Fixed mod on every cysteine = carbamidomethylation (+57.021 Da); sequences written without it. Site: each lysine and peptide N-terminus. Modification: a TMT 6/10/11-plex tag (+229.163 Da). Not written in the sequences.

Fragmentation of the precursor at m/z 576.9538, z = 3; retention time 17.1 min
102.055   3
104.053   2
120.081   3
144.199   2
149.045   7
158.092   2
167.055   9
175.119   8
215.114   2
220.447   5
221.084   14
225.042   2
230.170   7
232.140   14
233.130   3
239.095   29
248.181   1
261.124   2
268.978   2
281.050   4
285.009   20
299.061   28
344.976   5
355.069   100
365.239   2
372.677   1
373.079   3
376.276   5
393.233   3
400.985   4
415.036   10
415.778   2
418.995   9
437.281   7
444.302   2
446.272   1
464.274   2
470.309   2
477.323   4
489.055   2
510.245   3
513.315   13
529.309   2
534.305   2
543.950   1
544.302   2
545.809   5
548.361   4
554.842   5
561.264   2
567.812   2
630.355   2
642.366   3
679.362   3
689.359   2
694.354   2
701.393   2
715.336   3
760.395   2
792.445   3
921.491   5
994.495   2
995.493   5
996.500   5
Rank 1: M(+15.99)VNSGTEATM(+15.99)SALR
How sure: 90%
Molecular formula: C66[13C]4H122N19[15N]O26S2; Matched intensity: 10%; Bonds covered: 4 of 13; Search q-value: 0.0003; Species: Oceanidesulfovibrio marinus
Explained peaks: y1 = 175.12, whole tag = 230.17, y9 isotope = 996.50, y9 = 995.49, immonium E = 102.06, y1-NH3 = 158.09, y11-H2O^2+ = 561.26, y6-CH4SO = 630.36, immonium M = 104.05, y7-CH4SO = 701.39, y5-CH4SO = 529.31, y6 = 694.35, y4 = 446.27
Probably mixed in: YASQLEGR, charge 2, m/z 576.81; its peaks: y2 = 232.14, b2 = 464.27, b4 = 679.36, y6 = 689.36, y7 = 760.40, b5 = 792.45, b6 = 921.49

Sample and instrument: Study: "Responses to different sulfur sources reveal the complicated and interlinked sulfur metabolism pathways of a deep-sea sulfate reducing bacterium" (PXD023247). organism=Oceanidesulfovibrio marinus. Sample conditions: run type: fraction series; strain: CS1; material: cells. The proteins underwent trypsin digestion. The fragmentation method was HCD, and the measurements were made on Q Exactive Plus.